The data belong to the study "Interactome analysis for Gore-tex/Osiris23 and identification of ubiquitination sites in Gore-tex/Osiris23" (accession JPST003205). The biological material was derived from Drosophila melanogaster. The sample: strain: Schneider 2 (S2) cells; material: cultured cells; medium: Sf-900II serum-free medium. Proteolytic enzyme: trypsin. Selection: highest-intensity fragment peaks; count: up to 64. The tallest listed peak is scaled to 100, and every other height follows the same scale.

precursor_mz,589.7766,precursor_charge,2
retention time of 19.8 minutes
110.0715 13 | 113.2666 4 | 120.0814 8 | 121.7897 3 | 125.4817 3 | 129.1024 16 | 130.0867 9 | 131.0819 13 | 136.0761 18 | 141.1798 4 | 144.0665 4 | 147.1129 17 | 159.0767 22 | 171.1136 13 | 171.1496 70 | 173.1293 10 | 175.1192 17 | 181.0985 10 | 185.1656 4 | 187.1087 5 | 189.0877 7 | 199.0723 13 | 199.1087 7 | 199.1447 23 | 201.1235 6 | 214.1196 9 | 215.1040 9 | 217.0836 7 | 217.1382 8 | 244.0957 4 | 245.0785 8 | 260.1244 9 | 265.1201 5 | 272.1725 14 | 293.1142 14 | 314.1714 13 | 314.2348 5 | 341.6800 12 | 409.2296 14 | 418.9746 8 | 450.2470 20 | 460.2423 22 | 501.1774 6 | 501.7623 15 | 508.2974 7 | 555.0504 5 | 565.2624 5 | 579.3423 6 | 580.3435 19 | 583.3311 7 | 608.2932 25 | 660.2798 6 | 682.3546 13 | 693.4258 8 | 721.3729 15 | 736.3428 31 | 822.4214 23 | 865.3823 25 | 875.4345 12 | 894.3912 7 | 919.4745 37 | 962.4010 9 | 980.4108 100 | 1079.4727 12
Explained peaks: y1 +R = 175.1192 | y3 +QF = 450.2470 | y6 +GND = 736.3428 | y7 +E = 865.3823 | y8 +D = 980.4108 | y9 +V = 1079.4727 | b2 +VV = 199.1447 | b3 +D = 314.1714 | y8-H2O = 962.4010 | a2 = 171.1496 | immonium F = 120.0814
Best candidate: VVDEGNDQFR
Probability: 99%
Modifications: none
Formula: C49H75N15O19
Calculated monoisotopic mass: 1177.5364 Da
Mass error: +1.9 ppm
Protein's organism: Drosophila melanogaster
Observed mass: 1177.539 Da
Order taken from the database: G5-D7, Q8-F9